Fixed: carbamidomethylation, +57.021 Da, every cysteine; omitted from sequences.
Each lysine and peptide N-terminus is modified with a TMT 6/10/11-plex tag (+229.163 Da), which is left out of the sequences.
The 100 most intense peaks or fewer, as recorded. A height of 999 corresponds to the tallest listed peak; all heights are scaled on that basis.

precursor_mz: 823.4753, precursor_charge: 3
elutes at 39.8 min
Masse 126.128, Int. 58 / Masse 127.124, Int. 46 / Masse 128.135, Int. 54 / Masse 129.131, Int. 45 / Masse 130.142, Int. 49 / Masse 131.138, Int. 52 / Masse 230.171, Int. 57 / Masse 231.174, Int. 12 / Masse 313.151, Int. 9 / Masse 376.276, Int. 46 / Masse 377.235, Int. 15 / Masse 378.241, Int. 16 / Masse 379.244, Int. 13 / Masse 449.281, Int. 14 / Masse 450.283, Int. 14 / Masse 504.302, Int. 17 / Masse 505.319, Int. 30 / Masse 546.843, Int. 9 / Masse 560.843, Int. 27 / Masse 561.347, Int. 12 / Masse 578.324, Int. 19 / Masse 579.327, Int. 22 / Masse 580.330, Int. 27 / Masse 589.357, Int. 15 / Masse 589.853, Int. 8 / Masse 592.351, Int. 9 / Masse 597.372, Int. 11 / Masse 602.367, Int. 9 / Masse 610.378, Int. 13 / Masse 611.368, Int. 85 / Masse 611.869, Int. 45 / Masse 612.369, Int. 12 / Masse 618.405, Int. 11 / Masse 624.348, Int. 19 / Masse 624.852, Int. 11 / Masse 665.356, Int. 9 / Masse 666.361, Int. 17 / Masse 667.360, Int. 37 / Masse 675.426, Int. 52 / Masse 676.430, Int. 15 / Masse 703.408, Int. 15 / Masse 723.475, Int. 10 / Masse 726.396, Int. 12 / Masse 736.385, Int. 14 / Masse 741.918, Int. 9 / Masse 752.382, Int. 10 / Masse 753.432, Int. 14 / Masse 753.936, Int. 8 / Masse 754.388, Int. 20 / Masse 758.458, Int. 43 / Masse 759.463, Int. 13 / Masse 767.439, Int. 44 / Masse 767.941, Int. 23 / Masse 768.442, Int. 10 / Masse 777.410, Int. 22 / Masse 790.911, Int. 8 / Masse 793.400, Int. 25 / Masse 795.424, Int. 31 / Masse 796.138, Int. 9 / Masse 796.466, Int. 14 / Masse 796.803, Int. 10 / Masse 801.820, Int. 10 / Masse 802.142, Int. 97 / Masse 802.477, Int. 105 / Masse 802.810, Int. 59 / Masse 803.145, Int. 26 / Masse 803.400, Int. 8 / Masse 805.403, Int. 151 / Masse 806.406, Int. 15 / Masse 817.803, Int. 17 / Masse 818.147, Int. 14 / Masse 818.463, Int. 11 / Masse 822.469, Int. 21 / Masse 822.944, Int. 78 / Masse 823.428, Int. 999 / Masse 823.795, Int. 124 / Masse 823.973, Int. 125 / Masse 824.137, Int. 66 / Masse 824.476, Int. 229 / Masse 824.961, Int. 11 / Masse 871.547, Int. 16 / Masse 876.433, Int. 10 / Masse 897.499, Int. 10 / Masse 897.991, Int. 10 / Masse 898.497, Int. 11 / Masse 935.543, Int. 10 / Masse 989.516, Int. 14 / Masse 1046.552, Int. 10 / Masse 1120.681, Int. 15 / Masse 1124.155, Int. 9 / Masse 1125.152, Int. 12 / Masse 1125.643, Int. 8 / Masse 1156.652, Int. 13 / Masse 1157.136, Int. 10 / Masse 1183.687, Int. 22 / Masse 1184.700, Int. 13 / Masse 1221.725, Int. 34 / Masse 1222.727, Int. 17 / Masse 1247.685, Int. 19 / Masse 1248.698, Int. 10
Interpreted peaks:
ion	m/z
parent-CH4SO+++ isotope	802.48
parent-CH4SO+++	802.14
b6++	611.37
parent-CH4SO+++ 2nd isotope	802.81
reporter	126.13
intact tag	230.17
reporter	128.14
reporter	131.14
y4	675.43
reporter	130.14
reporter	127.12
y1	376.28
b6++ isotope	611.87
reporter	129.13
b9++	767.44
y5-CH4SO	758.46
b6	1221.73
y2	505.32
b5++	560.84
parent-CH4SO+++ 3rd isotope	803.15
b9++ isotope	767.94
y9-CH4SO	1183.69
y9	1247.69
y9++	624.35
parent-NH3+++	817.80
b4++	504.30
b6 isotope	1222.73
y10-NH3++	666.36
y6-CH4SO	871.55
b8++	703.41
y4 isotope	676.43
b5	1120.68
y5-CH4SO isotope	759.46
y9-CH4SO isotope	1184.70
b5++ isotope	561.35
intact tag isotope	231.17
b6++ 2nd isotope	612.37
y3	618.41
y9++ isotope	624.85
y9 isotope	1248.70
b9++ 2nd isotope	768.44
y6	935.54
b11++	897.50
b6-H2O++	602.37
y9-CH4SO++	592.35
internal PSQ	313.15
Putative peptide: YKEQLTPSQLM(ox)GLEK (prob. 0.99)
Mass error: +3.1 ppm
Matched intensity: 37%
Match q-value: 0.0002
Source protein: Transcription factor A, mitochondrial (Tfam, Q91ZW1)
Position in protein: 116-130
Neutral mass: 2467.404 Da
Order not shown by the fragments: Y1-Q4, P7-S8, L10-M11

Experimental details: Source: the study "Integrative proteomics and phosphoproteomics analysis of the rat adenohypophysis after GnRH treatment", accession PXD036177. Sample organism: Rattus norvegicus. Conditions of this sample: material: adenohypophysis; multiplexed conditions: negative control and GnRH (gonadorelin) treated. Proteins were subjected to digestion with trypsin. Fragmentation: HCD; instrument: Q Exactive HF.